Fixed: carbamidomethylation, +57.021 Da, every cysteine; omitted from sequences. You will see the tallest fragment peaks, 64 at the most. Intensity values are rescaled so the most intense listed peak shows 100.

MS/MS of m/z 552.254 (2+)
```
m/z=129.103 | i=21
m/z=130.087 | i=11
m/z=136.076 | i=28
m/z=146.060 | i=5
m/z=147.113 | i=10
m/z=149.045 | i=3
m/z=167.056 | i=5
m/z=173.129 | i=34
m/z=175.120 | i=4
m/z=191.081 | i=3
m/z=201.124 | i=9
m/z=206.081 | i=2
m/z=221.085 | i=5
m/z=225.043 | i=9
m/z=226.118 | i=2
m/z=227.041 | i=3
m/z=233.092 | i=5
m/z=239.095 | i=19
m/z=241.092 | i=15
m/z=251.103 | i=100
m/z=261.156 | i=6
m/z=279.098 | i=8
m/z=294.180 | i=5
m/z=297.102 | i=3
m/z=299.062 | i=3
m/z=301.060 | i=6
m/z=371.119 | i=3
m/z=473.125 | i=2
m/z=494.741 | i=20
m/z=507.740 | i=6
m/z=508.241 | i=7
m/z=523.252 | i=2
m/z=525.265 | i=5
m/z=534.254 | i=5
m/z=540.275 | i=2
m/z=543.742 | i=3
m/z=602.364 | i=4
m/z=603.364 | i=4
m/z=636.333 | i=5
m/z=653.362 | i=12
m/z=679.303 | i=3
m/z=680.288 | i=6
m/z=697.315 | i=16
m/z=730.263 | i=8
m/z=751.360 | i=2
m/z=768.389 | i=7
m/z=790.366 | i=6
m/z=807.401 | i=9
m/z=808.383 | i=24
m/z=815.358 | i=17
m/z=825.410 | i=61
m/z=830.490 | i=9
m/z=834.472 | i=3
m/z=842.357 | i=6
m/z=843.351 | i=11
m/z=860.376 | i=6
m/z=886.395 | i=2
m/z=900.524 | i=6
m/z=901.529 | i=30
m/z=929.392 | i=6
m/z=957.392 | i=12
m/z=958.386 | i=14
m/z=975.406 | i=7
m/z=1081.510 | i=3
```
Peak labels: {"y1": 147.113, "y2": 261.156, "y7": 768.389, "y8": 825.410, "y9^2": 494.741, "b2": 279.098, "b4": 473.125, "b7": 730.263, "b8": 843.351, "b9": 957.392, "y1-18": 129.103, "y1-17": 130.087, "y7-17": 751.360, "y8-18": 807.401, "y8-17": 808.383, "a2": 251.103, "a8": 815.358, "parent-17^2": 543.742, "internal LS-28": 173.129, "internal LS": 201.124, "Y immonium": 136.076}
Potential peptides:
1. DYGDLSGLNK and a sodium ion in place of a proton (+21.982 Da), position not fixed by the fragments - 90%

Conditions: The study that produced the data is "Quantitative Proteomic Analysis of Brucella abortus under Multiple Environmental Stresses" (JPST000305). Taxon: Brucella abortus. The sample: strain: 104-M; material: cells. Enzymatic digestion was performed using trypsin. Data acquired on Q Exactive.